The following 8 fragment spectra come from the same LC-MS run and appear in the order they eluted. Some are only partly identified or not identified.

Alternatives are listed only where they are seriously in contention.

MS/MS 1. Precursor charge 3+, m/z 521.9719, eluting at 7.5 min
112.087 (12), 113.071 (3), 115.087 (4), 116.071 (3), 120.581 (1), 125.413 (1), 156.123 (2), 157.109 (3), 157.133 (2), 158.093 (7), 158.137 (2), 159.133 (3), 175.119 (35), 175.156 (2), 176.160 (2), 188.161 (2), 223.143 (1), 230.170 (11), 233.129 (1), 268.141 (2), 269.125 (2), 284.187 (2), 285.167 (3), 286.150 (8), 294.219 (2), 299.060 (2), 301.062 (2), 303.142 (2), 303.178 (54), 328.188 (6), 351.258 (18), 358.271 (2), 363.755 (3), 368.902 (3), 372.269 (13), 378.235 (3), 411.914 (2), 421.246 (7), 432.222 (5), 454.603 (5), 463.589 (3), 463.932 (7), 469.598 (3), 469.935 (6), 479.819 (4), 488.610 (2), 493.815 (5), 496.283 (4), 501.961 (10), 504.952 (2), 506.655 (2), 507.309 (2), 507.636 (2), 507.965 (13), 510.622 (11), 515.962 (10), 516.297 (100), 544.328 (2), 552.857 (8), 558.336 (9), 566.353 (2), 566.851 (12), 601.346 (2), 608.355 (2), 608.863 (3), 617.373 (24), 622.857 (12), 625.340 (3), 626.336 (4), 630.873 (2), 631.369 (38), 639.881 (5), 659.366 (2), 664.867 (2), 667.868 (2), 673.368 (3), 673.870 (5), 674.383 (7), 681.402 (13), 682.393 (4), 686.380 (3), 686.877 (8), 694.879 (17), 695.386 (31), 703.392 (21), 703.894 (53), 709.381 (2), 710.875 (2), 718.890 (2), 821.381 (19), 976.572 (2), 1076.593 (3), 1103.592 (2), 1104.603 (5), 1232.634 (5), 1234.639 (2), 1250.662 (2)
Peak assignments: 175.119 y1+ | 303.178 y2+ | 432.222 y3+ | 821.381 y6+ | 294.219 b1++ | 372.269 b2++ | 566.851 b5++ | 631.369 b6++ | 157.109 y1-H2O+ | 158.093 y1-NH3+ | 285.167 y2-H2O+ | 286.150 y2-NH3+ | 363.755 b2-NH3++ | 493.815 b4-NH3++ | 558.336 b5-NH3++ | 622.857 b6-NH3++ | 515.962 precursor-H2O+++ | 516.297 precursor-NH3+++ | 112.087 Imm-R-NH3 | 230.170 cleaved tag
Hits:
1) [TMT6plex]-K[TMT6plex]RPYEEQR | 0.70

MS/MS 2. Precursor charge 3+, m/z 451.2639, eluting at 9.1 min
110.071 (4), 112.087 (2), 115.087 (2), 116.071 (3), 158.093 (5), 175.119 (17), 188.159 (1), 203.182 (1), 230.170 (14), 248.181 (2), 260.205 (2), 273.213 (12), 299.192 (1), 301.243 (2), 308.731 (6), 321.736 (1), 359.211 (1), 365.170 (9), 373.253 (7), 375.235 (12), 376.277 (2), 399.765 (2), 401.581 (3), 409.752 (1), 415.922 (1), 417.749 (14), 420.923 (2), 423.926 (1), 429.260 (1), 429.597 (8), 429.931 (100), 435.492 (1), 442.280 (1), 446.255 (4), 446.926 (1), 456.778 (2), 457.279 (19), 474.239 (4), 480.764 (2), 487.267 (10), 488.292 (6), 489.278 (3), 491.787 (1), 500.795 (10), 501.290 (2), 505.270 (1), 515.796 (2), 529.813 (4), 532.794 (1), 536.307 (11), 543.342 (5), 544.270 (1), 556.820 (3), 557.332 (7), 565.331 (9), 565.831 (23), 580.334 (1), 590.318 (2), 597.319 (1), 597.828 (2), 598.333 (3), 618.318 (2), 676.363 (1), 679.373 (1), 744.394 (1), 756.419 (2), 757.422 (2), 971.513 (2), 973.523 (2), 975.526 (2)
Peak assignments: 175.119 y1+ | 375.235 y3+ | 618.318 y5+ | 488.292 y6++ | 489.278 b4++ | 532.794 b5++ | 158.093 y1-NH3+ | 480.764 b4-NH3++ | 580.334 b6-H2O++ | 429.931 precursor-CH4SO+++ | 112.087 Imm-R-NH3 | 230.170 cleaved tag
Hits:
1) [TMT6plex]-M[Oxidation]K[TMT6plex]QDSLR | 0.45
2) [TMT6plex]-M[Oxidation]K[TMT6plex]DQSLR | 0.35
More than one peptide fits the precursor and some of the fragments.

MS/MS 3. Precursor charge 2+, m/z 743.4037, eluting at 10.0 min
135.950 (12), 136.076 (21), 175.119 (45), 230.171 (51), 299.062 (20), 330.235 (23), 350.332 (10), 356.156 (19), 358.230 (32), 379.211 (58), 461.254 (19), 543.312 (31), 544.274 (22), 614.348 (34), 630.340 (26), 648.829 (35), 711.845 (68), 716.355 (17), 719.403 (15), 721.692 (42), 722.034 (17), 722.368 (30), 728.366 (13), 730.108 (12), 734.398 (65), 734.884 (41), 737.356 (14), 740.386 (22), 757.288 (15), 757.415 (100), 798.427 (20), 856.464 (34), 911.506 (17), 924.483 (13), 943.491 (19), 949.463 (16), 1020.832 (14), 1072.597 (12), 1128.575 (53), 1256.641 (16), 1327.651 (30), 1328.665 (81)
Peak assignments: 175.119 y1+ | 856.464 y9+ | 943.491 y10+ | 1128.575 y12+ | 358.230 b1+ | 543.312 b3+ | 630.340 b4+ | 798.427 b6+ | 911.506 b7+ | 330.235 a1+ | 734.398 precursor-H2O++ | 734.884 precursor-NH3++ | 230.171 cleaved tag
Hits:
1) [TMT6plex]-QGQSPALGAQGSR | 0.70

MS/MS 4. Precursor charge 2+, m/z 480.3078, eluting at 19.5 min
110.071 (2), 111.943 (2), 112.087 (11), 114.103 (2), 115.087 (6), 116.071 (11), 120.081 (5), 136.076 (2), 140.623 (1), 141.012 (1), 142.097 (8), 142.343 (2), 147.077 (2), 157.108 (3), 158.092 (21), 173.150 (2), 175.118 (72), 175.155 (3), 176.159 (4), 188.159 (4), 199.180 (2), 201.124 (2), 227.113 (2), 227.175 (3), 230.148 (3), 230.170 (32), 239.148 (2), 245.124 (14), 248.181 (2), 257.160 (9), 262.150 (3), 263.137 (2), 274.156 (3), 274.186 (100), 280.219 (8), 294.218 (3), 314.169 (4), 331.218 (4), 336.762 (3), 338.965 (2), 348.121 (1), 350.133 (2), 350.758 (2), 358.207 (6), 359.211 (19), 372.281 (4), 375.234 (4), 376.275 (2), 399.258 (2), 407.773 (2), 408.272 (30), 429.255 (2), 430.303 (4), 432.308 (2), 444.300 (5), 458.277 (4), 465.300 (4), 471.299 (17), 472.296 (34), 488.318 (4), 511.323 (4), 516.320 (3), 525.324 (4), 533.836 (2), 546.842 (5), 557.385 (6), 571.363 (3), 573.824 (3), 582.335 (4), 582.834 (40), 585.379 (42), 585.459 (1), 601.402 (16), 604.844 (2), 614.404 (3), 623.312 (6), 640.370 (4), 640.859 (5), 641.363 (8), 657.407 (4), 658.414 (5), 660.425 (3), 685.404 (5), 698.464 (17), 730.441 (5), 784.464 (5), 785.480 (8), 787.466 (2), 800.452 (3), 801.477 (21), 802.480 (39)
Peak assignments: none
Hits: no confident match

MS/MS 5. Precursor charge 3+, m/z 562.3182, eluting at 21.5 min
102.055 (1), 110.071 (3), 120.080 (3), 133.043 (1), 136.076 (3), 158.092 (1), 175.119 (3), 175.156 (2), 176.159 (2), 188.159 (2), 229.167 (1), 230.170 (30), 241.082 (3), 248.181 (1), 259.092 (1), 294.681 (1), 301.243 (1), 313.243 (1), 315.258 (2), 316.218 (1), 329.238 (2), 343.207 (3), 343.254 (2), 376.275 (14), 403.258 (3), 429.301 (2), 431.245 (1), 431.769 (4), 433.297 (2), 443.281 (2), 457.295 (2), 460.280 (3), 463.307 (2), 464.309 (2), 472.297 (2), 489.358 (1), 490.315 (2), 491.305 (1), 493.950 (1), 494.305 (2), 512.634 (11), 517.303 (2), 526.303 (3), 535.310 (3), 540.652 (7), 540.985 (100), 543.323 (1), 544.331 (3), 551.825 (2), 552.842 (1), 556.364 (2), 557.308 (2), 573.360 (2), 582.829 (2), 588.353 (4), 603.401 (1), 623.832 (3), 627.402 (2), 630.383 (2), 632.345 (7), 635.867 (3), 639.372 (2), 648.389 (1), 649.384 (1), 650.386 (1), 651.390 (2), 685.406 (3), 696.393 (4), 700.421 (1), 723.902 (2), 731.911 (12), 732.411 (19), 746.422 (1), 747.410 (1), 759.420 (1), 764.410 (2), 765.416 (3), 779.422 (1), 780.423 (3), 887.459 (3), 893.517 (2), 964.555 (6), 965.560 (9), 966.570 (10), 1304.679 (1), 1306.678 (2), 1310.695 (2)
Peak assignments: 376.275 y1+ | 491.305 y2+ | 588.353 y3+ | 294.681 y3++ | 685.406 y4+ | 343.207 y4++ | 443.281 b2+ | 556.364 b3+ | 887.459 b6+ | 316.218 a1+ | 133.043 Imm-C(cam) | 230.170 cleaved tag
Hits:
1) [TMT6plex]-NVLC[Carbamidomethyl]GNIPPDK[TMT6plex] | 0.70
Probably mixed in: [TMT6plex]-VMLGETNPADSK[TMT6plex]PGTIR, 4+, precursor 561.82. Ions: 175.119 y1+ | 460.280 b2+ | 543.323 y5+ | 573.360 b3+ | 630.383 b4+ | 759.420 b5+

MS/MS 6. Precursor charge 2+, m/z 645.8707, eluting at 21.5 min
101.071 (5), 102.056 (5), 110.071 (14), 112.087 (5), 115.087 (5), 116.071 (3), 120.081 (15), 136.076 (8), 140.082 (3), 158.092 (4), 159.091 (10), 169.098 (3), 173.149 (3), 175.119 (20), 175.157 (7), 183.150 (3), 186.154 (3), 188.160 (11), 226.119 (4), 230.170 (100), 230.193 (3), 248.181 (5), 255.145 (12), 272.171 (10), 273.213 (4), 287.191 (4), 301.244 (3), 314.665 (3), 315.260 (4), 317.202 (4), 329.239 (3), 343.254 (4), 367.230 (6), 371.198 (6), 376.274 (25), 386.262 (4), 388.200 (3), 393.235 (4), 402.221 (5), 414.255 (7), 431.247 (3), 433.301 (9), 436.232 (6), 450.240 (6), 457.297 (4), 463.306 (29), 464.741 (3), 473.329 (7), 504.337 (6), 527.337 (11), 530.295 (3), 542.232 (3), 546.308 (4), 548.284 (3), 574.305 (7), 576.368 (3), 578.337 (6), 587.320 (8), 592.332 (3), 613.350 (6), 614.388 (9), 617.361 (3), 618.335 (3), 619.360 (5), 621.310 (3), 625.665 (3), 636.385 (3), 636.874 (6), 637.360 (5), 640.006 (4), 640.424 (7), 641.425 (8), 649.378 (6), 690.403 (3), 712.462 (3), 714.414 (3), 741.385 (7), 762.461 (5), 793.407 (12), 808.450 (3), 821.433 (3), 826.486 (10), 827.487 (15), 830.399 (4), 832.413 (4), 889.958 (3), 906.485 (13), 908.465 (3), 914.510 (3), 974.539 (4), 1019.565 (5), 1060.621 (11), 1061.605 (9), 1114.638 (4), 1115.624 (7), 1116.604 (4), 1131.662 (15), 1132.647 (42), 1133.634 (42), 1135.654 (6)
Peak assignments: 175.119 y1+ | 272.171 y2+ | 974.539 y8+ | 317.202 b1+ | 431.247 b2+ | 793.407 b5+ | 906.485 b6+ | 1019.565 b7+ | 1116.604 b8+ | 158.092 y1-NH3+ | 255.145 y2-NH3+ | 636.874 precursor-H2O++ | 637.360 precursor-NH3++ | 101.071 Imm-Q | 112.087 Imm-R-NH3 | 120.081 Imm-F | 230.170 cleaved tag
Hits:
1) [TMT6plex]-SNQSFLLPR | 0.60

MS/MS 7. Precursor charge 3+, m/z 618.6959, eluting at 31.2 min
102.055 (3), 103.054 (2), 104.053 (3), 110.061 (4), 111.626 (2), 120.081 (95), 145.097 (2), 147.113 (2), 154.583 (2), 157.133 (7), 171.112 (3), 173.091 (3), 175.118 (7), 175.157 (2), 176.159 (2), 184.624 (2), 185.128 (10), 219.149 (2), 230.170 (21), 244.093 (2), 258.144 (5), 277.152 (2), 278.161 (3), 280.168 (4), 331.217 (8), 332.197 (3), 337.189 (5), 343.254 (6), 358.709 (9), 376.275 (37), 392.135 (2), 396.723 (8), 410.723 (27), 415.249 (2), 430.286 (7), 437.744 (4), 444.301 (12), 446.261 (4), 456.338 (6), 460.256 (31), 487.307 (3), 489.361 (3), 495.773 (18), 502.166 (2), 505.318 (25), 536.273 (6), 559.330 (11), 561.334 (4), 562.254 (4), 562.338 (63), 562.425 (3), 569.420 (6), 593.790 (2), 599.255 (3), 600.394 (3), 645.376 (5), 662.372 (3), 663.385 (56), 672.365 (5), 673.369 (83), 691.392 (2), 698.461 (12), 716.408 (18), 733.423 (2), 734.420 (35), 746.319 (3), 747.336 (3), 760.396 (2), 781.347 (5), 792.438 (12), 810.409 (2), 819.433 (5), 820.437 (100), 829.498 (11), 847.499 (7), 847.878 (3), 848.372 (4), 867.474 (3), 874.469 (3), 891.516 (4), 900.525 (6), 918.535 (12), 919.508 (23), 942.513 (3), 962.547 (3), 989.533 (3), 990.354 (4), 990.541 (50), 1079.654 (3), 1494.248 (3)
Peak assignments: none
Hits: no peptide assigned

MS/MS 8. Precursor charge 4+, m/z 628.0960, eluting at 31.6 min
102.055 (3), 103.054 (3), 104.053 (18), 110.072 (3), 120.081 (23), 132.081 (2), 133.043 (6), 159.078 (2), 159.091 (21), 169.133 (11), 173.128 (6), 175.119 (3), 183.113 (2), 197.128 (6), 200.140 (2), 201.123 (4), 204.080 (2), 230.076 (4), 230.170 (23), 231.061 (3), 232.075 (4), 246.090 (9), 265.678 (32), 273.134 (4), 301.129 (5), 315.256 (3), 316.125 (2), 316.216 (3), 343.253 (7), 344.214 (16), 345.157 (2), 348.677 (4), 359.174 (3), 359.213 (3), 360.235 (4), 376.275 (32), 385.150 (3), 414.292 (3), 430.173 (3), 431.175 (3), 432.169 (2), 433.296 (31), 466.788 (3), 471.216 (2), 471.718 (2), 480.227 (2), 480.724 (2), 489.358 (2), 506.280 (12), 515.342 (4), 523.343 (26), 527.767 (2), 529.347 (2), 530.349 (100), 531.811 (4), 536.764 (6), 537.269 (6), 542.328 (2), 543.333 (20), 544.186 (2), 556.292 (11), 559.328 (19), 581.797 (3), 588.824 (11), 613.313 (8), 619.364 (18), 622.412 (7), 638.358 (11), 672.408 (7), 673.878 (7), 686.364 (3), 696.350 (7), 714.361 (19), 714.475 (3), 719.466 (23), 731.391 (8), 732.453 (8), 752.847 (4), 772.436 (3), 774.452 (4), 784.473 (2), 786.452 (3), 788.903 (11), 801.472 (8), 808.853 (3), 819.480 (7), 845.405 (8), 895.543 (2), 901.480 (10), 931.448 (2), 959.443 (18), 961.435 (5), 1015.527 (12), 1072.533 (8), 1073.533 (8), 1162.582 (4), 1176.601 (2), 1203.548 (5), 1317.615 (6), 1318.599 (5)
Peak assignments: none
Hits: no peptide assigned

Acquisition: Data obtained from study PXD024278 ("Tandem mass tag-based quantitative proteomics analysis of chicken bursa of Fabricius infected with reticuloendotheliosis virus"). Sample from Gallus gallus. The sample: strain: specific-pathogen-free chicken; material: bursa of Fabricius; fraction: 5. Digestion: trypsin. Run on Q Exactive Plus, fragmented with HCD.